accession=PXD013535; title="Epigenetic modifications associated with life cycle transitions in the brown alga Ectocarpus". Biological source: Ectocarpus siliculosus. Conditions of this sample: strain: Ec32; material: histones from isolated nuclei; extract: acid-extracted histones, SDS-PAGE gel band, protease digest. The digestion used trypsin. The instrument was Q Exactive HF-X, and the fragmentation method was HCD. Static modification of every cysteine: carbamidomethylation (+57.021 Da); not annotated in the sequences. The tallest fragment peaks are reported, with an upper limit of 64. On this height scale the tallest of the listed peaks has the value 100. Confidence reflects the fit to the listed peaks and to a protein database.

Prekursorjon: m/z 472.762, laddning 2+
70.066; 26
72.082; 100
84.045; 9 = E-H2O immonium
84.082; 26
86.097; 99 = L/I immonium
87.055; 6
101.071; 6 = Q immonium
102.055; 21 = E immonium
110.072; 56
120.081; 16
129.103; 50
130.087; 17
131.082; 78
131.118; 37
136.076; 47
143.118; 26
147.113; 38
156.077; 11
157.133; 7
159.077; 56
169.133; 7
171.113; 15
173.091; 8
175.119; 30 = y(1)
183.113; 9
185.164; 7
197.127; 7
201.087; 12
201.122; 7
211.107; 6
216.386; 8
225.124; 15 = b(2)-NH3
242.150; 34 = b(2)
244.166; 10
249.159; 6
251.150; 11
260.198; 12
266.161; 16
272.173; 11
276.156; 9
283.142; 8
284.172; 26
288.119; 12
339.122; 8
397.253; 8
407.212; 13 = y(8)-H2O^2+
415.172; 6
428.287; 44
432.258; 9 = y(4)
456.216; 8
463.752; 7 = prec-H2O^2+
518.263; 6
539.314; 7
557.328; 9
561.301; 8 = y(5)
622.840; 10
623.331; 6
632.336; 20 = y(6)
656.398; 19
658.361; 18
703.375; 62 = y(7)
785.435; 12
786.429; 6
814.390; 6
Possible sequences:
- LQAAELGSR - 0.90
Modifications: none
Molecular formula: C39H69N13O14
Calculated mass: 943.5087 Da
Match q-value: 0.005
Taxon: Ectocarpus siliculosus
Probably co-isolated: SAEVEPALK (2+, m/z 472.26): y(1) 147.113, b(2) 159.077, y(2) 260.198, b(3) 288.119, y(4) 428.287, y(5) 557.328, y(6) 656.398